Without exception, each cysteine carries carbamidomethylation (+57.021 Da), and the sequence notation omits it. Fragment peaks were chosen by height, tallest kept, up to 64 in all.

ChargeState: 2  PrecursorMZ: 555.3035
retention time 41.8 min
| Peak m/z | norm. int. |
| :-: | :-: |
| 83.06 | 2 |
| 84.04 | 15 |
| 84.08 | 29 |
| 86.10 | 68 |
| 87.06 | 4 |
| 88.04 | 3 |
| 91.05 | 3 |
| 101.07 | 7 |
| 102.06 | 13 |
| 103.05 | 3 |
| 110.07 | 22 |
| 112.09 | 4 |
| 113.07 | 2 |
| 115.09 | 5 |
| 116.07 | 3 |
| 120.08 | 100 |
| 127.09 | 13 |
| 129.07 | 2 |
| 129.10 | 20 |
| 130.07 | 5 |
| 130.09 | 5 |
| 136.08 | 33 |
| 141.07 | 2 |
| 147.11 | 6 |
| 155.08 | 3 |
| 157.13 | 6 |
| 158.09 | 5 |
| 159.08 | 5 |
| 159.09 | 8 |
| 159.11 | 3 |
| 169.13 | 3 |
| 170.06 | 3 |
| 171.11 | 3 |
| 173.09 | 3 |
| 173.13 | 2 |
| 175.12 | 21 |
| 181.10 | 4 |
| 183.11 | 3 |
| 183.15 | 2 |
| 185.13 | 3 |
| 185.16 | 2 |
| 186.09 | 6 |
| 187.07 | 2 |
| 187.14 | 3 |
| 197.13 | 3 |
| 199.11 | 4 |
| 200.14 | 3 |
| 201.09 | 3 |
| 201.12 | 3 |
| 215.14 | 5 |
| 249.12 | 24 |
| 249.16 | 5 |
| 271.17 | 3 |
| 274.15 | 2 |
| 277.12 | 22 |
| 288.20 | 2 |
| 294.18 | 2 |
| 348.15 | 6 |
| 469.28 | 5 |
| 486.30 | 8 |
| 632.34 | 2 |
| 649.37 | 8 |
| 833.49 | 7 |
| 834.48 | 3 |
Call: FEAIYPTLR (very strong, 99%)
Formula: C53H80N12O14
Theoretical neutral mass: 1108.5917 Da
Share of listed intensity explained: 66%
Bond coverage: 6 of 8
Fragment annotation: E-H2O immonium 84.04, L/I immonium 86.10, E immonium 102.06, R-NH3 immonium 112.09, F immonium 120.08, Y immonium 136.08, int. AI-CO 157.13, y1-NH3 158.09, int. PT-CO 171.11, int. EA-CO 173.09, y1 175.12, int. PT-H2O 181.10, int. AI 185.13, int. TL-CO 187.14, int. TL-H2O 197.13, int. PT 199.11, int. EA 201.09, int. TL 215.14, a2 249.12, y2-NH3 271.17, b2 277.12, y2 288.20, b3 348.15, y4-NH3 469.28, y4 486.30, y5-NH3 632.34, y5 649.37, y7 833.49

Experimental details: The proteins underwent trypsin digestion. Method used for fragmentation: HCD.